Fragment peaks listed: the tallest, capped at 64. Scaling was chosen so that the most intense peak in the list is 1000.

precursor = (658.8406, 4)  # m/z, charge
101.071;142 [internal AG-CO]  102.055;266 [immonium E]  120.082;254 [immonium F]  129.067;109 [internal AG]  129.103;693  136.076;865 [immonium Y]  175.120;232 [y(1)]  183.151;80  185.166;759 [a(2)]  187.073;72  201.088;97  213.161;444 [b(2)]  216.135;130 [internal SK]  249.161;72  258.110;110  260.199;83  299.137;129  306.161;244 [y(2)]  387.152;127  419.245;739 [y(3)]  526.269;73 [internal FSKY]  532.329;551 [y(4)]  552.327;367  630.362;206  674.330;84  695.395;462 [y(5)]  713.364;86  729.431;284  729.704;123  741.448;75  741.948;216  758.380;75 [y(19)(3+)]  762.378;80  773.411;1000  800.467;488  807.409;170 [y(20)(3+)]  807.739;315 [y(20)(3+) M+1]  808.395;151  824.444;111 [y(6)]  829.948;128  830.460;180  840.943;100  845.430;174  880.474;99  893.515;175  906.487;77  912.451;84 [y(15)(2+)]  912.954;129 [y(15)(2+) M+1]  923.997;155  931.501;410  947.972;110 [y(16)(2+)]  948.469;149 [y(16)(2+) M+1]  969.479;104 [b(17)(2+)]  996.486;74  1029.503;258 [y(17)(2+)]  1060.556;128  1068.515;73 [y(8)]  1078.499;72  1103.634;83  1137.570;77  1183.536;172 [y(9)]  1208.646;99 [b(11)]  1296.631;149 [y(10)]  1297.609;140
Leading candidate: VLFSKYAGNEVKIDDEEYLIMR
Certainty: 0.99
Formula: C119H186N28O37S; Monoisotopic mass: 2631.3254 Da; Mass error: +3.0 ppm; Bonds covered: 15 of 21; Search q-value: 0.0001

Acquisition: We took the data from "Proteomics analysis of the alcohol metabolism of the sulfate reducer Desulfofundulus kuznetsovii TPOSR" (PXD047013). Source species: Desulfofundulus sp. TPOSR. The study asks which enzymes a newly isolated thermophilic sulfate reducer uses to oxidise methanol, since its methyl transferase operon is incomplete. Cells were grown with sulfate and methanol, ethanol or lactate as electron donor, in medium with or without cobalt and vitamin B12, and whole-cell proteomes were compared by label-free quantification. Sample details: strain: TPOSR (DSM 110707); genome: GCF_011393055.1; material: cells; treatment: lactate (20 mM) as electron donor; time: mid-exponential phase. Cleavage enzyme: trypsin. These are HCD spectra acquired on Orbitrap Exploris 480.